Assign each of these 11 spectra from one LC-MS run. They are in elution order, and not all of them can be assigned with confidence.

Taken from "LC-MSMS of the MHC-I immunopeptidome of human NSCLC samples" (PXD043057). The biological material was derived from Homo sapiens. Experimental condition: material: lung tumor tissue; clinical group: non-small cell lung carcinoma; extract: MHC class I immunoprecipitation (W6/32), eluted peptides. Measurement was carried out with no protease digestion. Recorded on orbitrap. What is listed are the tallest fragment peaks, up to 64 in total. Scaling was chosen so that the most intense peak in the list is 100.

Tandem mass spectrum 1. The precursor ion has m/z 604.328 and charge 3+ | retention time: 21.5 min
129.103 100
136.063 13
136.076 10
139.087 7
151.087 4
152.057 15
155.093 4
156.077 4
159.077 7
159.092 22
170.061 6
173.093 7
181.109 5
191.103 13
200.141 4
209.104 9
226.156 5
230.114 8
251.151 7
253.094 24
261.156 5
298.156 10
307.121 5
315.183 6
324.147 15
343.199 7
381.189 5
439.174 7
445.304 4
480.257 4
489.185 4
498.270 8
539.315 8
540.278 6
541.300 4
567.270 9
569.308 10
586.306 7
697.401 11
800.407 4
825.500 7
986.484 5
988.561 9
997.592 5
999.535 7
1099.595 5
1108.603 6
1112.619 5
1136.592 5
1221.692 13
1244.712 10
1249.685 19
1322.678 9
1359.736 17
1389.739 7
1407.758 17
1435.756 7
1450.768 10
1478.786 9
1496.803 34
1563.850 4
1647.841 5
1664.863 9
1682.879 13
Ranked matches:
1. KWHDKQYKKAHLGTA - 99%
Modifications: none | Molecular formula: C83H127N25O21 | Share of listed intensity explained: 41% | Precursor neutral mass: 1809.962 Da | Residues whose order the peaks leave open: K5-Q6, T14-A15
Annotated peaks:
129.103 100 unassigned
136.063 13 unassigned
136.076 10 immonium Y
139.087 7 unassigned
151.087 4 unassigned
152.057 15 unassigned
155.093 4 unassigned
156.077 4 unassigned
159.077 7 unassigned
159.092 22 immonium W
170.061 6 unassigned
173.093 7 y2-H2O
181.109 5 unassigned
191.103 13 y2
200.141 4 unassigned
209.104 9 unassigned
226.156 5 unassigned
230.114 8 y3-H2O
251.151 7 unassigned
253.094 24 unassigned
261.156 5 unassigned
298.156 10 b2-NH3
307.121 5 unassigned
315.183 6 b2
324.147 15 unassigned
343.199 7 y4-H2O
381.189 5 int HDK
439.174 7 int WHD
445.304 4 unassigned
480.257 4 y5-H2O
489.185 4 unassigned
498.270 8 y5
539.315 8 unassigned
540.278 6 unassigned
541.300 4 unassigned
567.270 9 b4
569.308 10 y6
586.306 7 unassigned
697.401 11 y7
800.407 4 unassigned
825.500 7 y8
986.484 5 b7
988.561 9 y9
997.592 5 unassigned
999.535 7 unassigned
1099.595 5 y10-NH3
1108.603 6 unassigned
1112.619 5 unassigned
1136.592 5 unassigned
1221.692 13 unassigned
1244.712 10 y11
1249.685 19 unassigned
1322.678 9 unassigned
1359.736 17 y12
1389.739 7 unassigned
1407.758 17 unassigned
1435.756 7 unassigned
1450.768 10 b11
1478.786 9 y13-H2O
1496.803 34 y13
1563.850 4 b12
1647.841 5 unassigned
1664.863 9 y14-H2O
1682.879 13 y14

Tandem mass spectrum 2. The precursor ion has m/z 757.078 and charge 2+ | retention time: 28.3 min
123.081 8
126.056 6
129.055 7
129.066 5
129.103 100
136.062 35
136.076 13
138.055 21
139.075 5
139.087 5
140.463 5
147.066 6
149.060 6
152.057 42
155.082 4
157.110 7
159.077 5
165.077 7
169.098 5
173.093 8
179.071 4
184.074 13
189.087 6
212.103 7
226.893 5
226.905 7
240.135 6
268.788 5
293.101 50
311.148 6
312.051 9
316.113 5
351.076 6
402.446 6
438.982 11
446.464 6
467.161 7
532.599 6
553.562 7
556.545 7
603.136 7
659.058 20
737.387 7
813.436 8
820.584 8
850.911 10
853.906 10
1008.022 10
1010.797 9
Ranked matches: no peptide assigned
Precursor neutral mass: 1512.141 Da

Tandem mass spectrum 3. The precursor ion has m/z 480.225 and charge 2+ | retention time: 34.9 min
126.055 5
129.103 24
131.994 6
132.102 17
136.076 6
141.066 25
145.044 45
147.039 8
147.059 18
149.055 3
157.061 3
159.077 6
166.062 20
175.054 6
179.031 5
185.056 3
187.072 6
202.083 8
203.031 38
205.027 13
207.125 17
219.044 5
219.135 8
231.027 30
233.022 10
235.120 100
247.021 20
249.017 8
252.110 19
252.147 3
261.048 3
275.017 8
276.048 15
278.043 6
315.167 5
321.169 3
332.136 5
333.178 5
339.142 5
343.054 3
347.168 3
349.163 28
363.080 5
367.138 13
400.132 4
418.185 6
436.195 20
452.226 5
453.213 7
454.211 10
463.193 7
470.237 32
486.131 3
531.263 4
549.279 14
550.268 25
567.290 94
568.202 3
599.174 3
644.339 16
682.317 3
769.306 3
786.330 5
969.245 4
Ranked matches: unknown
Precursor neutral mass: 958.435 Da

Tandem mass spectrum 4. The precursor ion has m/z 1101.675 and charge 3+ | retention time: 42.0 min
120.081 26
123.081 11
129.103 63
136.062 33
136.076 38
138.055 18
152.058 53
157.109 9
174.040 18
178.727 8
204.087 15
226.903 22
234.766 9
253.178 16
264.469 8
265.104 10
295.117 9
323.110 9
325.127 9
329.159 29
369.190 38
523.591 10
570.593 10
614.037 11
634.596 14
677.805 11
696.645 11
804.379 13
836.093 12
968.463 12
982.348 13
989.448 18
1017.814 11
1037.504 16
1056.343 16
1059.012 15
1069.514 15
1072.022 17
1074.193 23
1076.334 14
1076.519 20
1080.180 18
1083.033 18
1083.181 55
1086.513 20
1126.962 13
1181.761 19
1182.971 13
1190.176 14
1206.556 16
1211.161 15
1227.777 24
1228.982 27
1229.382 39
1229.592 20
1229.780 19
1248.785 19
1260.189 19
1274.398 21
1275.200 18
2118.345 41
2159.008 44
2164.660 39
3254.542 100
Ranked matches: unknown
Precursor neutral mass: 3302.003 Da

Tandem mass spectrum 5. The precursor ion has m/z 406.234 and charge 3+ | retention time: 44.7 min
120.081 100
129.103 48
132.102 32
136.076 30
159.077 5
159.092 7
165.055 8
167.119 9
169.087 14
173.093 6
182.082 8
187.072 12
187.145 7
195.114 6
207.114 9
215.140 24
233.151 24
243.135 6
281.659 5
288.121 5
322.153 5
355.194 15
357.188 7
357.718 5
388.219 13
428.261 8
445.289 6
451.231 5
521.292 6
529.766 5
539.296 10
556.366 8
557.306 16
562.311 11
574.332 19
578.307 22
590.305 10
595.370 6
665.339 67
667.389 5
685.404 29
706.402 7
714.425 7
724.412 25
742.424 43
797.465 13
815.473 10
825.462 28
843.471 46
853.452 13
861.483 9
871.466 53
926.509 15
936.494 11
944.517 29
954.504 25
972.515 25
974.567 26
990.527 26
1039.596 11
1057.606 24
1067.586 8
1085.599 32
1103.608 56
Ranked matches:
1. IEARVTKGETL - 75%
Precursor neutral mass: 1215.680 Da
Annotated peaks:
120.081 100 unassigned
129.103 48 unassigned
132.102 32 y1
136.076 30 unassigned
159.077 5 unassigned
159.092 7 unassigned
165.055 8 unassigned
167.119 9 unassigned
169.087 14 unassigned
173.093 6 unassigned
182.082 8 unassigned
187.072 12 unassigned
187.145 7 unassigned
195.114 6 unassigned
207.114 9 unassigned
215.140 24 a2
233.151 24 y2
243.135 6 b2
281.659 5 unassigned
288.121 5 unassigned
322.153 5 unassigned
355.194 15 unassigned
357.188 7 unassigned
357.718 5 unassigned
388.219 13 unassigned
428.261 8 b8 2+
445.289 6 unassigned
451.231 5 unassigned
521.292 6 unassigned
529.766 5 unassigned
539.296 10 unassigned
556.366 8 unassigned
557.306 16 unassigned
562.311 11 unassigned
574.332 19 unassigned
578.307 22 unassigned
590.305 10 unassigned
595.370 6 unassigned
665.339 67 unassigned
667.389 5 unassigned
685.404 29 unassigned
706.402 7 unassigned
714.425 7 unassigned
724.412 25 unassigned
742.424 43 unassigned
797.465 13 unassigned
815.473 10 unassigned
825.462 28 unassigned
843.471 46 unassigned
853.452 13 unassigned
861.483 9 unassigned
871.466 53 unassigned
926.509 15 unassigned
936.494 11 unassigned
944.517 29 unassigned
954.504 25 unassigned
972.515 25 unassigned
974.567 26 y9
990.527 26 unassigned
1039.596 11 unassigned
1057.606 24 a10
1067.586 8 b10-H2O
1085.599 32 b10
1103.608 56 y10

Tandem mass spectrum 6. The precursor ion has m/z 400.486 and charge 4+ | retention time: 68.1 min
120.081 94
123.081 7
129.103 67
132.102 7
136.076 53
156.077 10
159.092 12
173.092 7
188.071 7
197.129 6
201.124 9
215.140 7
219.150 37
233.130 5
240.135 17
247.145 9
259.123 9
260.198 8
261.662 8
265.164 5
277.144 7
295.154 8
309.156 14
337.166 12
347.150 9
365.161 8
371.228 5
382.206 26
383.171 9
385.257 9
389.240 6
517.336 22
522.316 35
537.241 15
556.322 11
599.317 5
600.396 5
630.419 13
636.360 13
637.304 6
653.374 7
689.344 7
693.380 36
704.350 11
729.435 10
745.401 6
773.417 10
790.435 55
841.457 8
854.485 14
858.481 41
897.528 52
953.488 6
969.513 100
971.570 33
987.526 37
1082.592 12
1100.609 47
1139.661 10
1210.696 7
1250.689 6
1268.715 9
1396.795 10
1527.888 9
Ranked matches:
1. AEREIVRDIKEKL - 98%
Modifications: none | Molecular formula: C69H123N21O22 | Share of listed intensity explained: 18% | Precursor neutral mass: 1597.915 Da | Residues whose order the peaks leave open: E2-I5, V6-R7
Annotated peaks:
120.081 94 unassigned
123.081 7 unassigned
129.103 67 unassigned
132.102 7 y1
136.076 53 unassigned
156.077 10 unassigned
159.092 12 unassigned
173.092 7 a2
188.071 7 unassigned
197.129 6 unassigned
201.124 9 unassigned
215.140 7 unassigned
219.150 37 unassigned
233.130 5 unassigned
240.135 17 unassigned
247.145 9 unassigned
259.123 9 unassigned
260.198 8 y2
261.662 8 unassigned
265.164 5 unassigned
277.144 7 unassigned
295.154 8 unassigned
309.156 14 unassigned
337.166 12 unassigned
347.150 9 unassigned
365.161 8 unassigned
371.228 5 y3-H2O
382.206 26 unassigned
383.171 9 unassigned
385.257 9 unassigned
389.240 6 y3
517.336 22 y4
522.316 35 unassigned
537.241 15 unassigned
556.322 11 unassigned
599.317 5 b5
600.396 5 unassigned
630.419 13 y5
636.360 13 unassigned
637.304 6 unassigned
653.374 7 unassigned
689.344 7 unassigned
693.380 36 unassigned
704.350 11 unassigned
729.435 10 unassigned
745.401 6 unassigned
773.417 10 unassigned
790.435 55 unassigned
841.457 8 unassigned
854.485 14 b7
858.481 41 unassigned
897.528 52 unassigned
953.488 6 unassigned
969.513 100 b8
971.570 33 unassigned
987.526 37 unassigned
1082.592 12 b9
1100.609 47 unassigned
1139.661 10 unassigned
1210.696 7 b10
1250.689 6 unassigned
1268.715 9 unassigned
1396.795 10 unassigned
1527.888 9 y12

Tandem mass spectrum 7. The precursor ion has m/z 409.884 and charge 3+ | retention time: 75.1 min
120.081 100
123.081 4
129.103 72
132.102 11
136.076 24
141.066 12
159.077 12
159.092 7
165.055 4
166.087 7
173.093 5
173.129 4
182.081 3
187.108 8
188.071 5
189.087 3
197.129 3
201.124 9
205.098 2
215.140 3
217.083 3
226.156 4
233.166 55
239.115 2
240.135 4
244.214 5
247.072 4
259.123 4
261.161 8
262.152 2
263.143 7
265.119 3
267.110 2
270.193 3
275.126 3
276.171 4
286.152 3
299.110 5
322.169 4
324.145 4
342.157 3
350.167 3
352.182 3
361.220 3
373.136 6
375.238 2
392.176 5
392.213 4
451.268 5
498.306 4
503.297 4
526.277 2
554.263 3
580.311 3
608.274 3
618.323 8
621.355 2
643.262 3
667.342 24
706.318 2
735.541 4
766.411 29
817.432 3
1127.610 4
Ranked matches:
1. GEFKVSERYL - 95%
Modifications: none | Molecular formula: C56H86N14O17 | Share of listed intensity explained: 37% | Precursor neutral mass: 1226.630 Da | Residues whose order the peaks leave open: G1-K4, R8-Y9
Annotated peaks:
120.081 100 immonium F
123.081 4 unassigned
129.103 72 unassigned
132.102 11 y1
136.076 24 immonium Y
141.066 12 unassigned
159.077 12 a2
159.092 7 unassigned
165.055 4 unassigned
166.087 7 unassigned
173.093 5 unassigned
173.129 4 unassigned
182.081 3 unassigned
187.108 8 unassigned
188.071 5 unassigned
189.087 3 unassigned
197.129 3 unassigned
201.124 9 unassigned
205.098 2 unassigned
215.140 3 unassigned
217.083 3 unassigned
226.156 4 unassigned
233.166 55 unassigned
239.115 2 unassigned
240.135 4 unassigned
244.214 5 unassigned
247.072 4 unassigned
259.123 4 unassigned
261.161 8 unassigned
262.152 2 unassigned
263.143 7 unassigned
265.119 3 unassigned
267.110 2 unassigned
270.193 3 unassigned
275.126 3 unassigned
276.171 4 unassigned
286.152 3 unassigned
299.110 5 unassigned
322.169 4 unassigned
324.145 4 unassigned
342.157 3 unassigned
350.167 3 unassigned
352.182 3 unassigned
361.220 3 unassigned
373.136 6 unassigned
375.238 2 int FKV
392.176 5 unassigned
392.213 4 unassigned
451.268 5 y3
498.306 4 unassigned
503.297 4 unassigned
526.277 2 unassigned
554.263 3 unassigned
580.311 3 y4
608.274 3 unassigned
618.323 8 unassigned
621.355 2 unassigned
643.262 3 unassigned
667.342 24 y5
706.318 2 unassigned
735.541 4 unassigned
766.411 29 y6
817.432 3 unassigned
1127.610 4 unassigned

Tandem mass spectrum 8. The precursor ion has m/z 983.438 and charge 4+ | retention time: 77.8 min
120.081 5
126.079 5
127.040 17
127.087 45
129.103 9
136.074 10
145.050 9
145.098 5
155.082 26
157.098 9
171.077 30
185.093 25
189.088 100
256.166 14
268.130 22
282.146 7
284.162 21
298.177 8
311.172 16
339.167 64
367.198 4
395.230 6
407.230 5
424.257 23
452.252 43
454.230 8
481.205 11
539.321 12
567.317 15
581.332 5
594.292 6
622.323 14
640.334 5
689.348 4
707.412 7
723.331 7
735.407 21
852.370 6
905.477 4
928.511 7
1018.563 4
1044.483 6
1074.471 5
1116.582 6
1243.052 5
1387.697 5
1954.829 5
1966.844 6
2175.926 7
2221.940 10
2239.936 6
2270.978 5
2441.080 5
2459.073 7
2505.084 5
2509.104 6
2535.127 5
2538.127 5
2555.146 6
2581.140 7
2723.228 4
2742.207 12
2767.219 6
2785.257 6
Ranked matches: unknown
Precursor neutral mass: 3929.723 Da

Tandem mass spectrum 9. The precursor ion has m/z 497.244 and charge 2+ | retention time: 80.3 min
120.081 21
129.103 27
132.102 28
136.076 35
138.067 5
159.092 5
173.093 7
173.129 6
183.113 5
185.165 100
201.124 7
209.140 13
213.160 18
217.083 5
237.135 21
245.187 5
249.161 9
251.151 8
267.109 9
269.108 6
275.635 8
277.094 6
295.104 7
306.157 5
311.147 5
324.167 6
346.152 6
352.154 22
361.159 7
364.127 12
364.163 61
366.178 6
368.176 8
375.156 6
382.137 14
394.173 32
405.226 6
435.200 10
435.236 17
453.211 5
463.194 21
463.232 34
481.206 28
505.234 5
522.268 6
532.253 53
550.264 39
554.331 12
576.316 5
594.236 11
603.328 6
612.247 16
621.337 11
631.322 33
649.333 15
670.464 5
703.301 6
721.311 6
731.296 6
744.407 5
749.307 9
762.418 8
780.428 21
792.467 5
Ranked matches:
1. EDHVMHLL - 90%
Modifications: none | Molecular formula: C43H68N12O13S | Share of listed intensity explained: 18% | Precursor neutral mass: 992.473 Da | Residues whose order the peaks leave open: E1-H3
Annotated peaks:
120.081 21 unassigned
129.103 27 unassigned
132.102 28 y1
136.076 35 unassigned
138.067 5 unassigned
159.092 5 unassigned
173.093 7 unassigned
173.129 6 unassigned
183.113 5 unassigned
185.165 100 unassigned
201.124 7 unassigned
209.140 13 unassigned
213.160 18 unassigned
217.083 5 a2
237.135 21 unassigned
245.187 5 y2
249.161 9 unassigned
251.151 8 unassigned
267.109 9 unassigned
269.108 6 unassigned
275.635 8 unassigned
277.094 6 unassigned
295.104 7 unassigned
306.157 5 unassigned
311.147 5 unassigned
324.167 6 unassigned
346.152 6 unassigned
352.154 22 unassigned
361.159 7 unassigned
364.127 12 b3-H2O
364.163 61 unassigned
366.178 6 unassigned
368.176 8 unassigned
375.156 6 b6 2+
382.137 14 b3
394.173 32 unassigned
405.226 6 unassigned
435.200 10 unassigned
435.236 17 unassigned
453.211 5 a4
463.194 21 b4-H2O
463.232 34 unassigned
481.206 28 b4
505.234 5 unassigned
522.268 6 unassigned
532.253 53 unassigned
550.264 39 unassigned
554.331 12 unassigned
576.316 5 unassigned
594.236 11 b5-H2O
603.328 6 unassigned
612.247 16 b5
621.337 11 unassigned
631.322 33 unassigned
649.333 15 unassigned
670.464 5 unassigned
703.301 6 unassigned
721.311 6 a6
731.296 6 b6-H2O
744.407 5 unassigned
749.307 9 b6
762.418 8 unassigned
780.428 21 unassigned
792.467 5 unassigned

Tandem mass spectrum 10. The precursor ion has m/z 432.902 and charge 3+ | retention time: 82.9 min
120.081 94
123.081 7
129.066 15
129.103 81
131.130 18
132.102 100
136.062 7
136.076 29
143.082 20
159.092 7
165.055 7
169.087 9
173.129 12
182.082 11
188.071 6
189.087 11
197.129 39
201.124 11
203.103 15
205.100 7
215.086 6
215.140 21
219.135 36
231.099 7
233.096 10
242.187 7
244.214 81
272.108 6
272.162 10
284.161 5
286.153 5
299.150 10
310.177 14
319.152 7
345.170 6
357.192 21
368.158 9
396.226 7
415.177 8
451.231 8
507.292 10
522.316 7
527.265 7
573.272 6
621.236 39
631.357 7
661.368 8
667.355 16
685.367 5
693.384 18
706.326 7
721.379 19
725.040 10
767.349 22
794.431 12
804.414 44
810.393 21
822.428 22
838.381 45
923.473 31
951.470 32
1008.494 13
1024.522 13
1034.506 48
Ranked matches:
1. TEHQDRALTLL - 95%
Modifications: none | Molecular formula: C55H93N17O19 | Share of listed intensity explained: 26% | Precursor neutral mass: 1295.684 Da | Residues whose order the peaks leave open: T1-E2, Q4-R6, T9-L10
Annotated peaks:
120.081 94 unassigned
123.081 7 unassigned
129.066 15 unassigned
129.103 81 unassigned
131.130 18 unassigned
132.102 100 y1
136.062 7 unassigned
136.076 29 unassigned
143.082 20 unassigned
159.092 7 unassigned
165.055 7 unassigned
169.087 9 unassigned
173.129 12 unassigned
182.082 11 unassigned
188.071 6 unassigned
189.087 11 unassigned
197.129 39 unassigned
201.124 11 unassigned
203.103 15 a2
205.100 7 unassigned
215.086 6 unassigned
215.140 21 unassigned
219.135 36 unassigned
231.099 7 b2
233.096 10 unassigned
242.187 7 unassigned
244.214 81 unassigned
272.108 6 unassigned
272.162 10 unassigned
284.161 5 unassigned
286.153 5 unassigned
299.150 10 unassigned
310.177 14 unassigned
319.152 7 unassigned
345.170 6 unassigned
357.192 21 unassigned
368.158 9 b3
396.226 7 unassigned
415.177 8 unassigned
451.231 8 unassigned
507.292 10 unassigned
522.316 7 unassigned
527.265 7 unassigned
573.272 6 unassigned
621.236 39 unassigned
631.357 7 unassigned
661.368 8 unassigned
667.355 16 unassigned
685.367 5 unassigned
693.384 18 unassigned
706.326 7 unassigned
721.379 19 unassigned
725.040 10 unassigned
767.349 22 b6
794.431 12 unassigned
804.414 44 unassigned
810.393 21 a7
822.428 22 unassigned
838.381 45 b7
923.473 31 a8
951.470 32 b8
1008.494 13 unassigned
1024.522 13 unassigned
1034.506 48 b9-H2O

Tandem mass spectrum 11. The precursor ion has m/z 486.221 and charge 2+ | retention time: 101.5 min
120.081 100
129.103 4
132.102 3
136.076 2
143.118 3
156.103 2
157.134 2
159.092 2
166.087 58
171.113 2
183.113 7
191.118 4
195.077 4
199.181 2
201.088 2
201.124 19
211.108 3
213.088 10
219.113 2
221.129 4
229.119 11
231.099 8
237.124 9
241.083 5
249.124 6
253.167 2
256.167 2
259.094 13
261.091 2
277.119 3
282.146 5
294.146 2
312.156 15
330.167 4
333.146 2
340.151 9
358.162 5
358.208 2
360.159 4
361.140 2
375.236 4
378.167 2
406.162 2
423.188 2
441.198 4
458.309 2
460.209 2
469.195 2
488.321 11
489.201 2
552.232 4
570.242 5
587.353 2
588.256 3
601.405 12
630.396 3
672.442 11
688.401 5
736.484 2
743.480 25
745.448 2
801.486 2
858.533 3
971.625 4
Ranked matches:
1. EEVETFAF - 85%
Modifications: none | Molecular formula: C45H62N8O16 | Share of listed intensity explained: 59% | Precursor neutral mass: 970.427 Da | Residues whose order the peaks leave open: E4-T5
Annotated peaks:
120.081 100 immonium F
129.103 4 unassigned
132.102 3 unassigned
136.076 2 unassigned
143.118 3 unassigned
156.103 2 unassigned
157.134 2 unassigned
159.092 2 unassigned
166.087 58 y1
171.113 2 unassigned
183.113 7 unassigned
191.118 4 unassigned
195.077 4 unassigned
199.181 2 unassigned
201.088 2 unassigned
201.124 19 int EV-CO
211.108 3 int EV-H2O
213.088 10 unassigned
219.113 2 y2-H2O
221.129 4 int TF-CO
229.119 11 int EV
231.099 8 a2
237.124 9 y2
241.083 5 b2-H2O
249.124 6 int TF
253.167 2 unassigned
256.167 2 unassigned
259.094 13 b2
261.091 2 unassigned
277.119 3 unassigned
282.146 5 unassigned
294.146 2 unassigned
312.156 15 unassigned
330.167 4 a3
333.146 2 unassigned
340.151 9 b3-H2O
358.162 5 b3
358.208 2 unassigned
360.159 4 int ETF-H2O
361.140 2 unassigned
375.236 4 unassigned
378.167 2 int ETF
406.162 2 unassigned
423.188 2 unassigned
441.198 4 unassigned
458.309 2 unassigned
460.209 2 unassigned
469.195 2 b4-H2O
488.321 11 unassigned
489.201 2 unassigned
552.232 4 unassigned
570.242 5 b5-H2O
587.353 2 unassigned
588.256 3 b5
601.405 12 unassigned
630.396 3 unassigned
672.442 11 unassigned
688.401 5 unassigned
736.484 2 unassigned
743.480 25 unassigned
745.448 2 unassigned
801.486 2 unassigned
858.533 3 unassigned
971.625 4 unassigned